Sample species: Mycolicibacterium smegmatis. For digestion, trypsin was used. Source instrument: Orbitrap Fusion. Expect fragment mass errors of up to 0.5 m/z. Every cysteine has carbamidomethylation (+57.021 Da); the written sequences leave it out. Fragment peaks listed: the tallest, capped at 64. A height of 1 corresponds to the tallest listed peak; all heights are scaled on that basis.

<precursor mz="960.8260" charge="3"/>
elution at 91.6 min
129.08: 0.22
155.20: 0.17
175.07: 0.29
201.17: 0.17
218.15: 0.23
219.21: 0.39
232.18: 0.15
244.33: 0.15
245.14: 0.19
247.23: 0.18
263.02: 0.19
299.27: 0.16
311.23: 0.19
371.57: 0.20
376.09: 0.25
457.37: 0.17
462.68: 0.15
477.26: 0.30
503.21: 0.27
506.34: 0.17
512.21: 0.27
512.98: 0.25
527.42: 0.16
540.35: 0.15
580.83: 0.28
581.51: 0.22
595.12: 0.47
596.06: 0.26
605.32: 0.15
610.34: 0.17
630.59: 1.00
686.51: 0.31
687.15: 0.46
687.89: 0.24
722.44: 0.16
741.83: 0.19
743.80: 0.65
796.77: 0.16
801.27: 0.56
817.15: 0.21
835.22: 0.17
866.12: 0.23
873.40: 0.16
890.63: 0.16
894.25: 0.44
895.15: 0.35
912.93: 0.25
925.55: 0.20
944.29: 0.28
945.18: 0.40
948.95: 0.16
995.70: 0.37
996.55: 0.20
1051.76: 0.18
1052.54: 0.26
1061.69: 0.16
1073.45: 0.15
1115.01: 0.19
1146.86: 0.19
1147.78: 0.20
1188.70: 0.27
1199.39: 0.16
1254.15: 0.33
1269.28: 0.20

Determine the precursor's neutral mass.
Using (m/z − 1.00728) × 3, the mass is 2879.456 Da.

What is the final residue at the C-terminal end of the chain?
K = lysine.

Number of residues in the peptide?
Number of residues: 25.

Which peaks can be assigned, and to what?
218.15 [y2 +AK], 247.23 [y4++ +FQ], 995.70 [y8], 506.34 [b4], 605.32 [b5 +V], 1051.76 [b9], 1188.70 [b10 +H], 595.12 [b10++], 630.59 [b11++ +A], 687.15 [b12++ +L], 743.80 [b13++ +L], 801.27 [b14++ +D], 894.25 [b16++ +EG], 201.17 [y2-NH3], 129.08 [a1 or y1-H2O], 996.55 [y8 isotope]

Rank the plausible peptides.
RAYDVHPLVHALLDEGVPFEEFQAK, probability 99%

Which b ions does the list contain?
b4, b5, b9, b10, b11, b12, b13, b14 and b16.

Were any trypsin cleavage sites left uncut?
Missed sites: 1, after R1.

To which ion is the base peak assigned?
m/z 630.59, ion b11++, the first 11 residues (RAYDVHPLVHA), charge 2+.

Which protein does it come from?
Propionyl-CoA carboxylase beta chain (MSMEG_4329, A0R0B6), residues 240 to 264.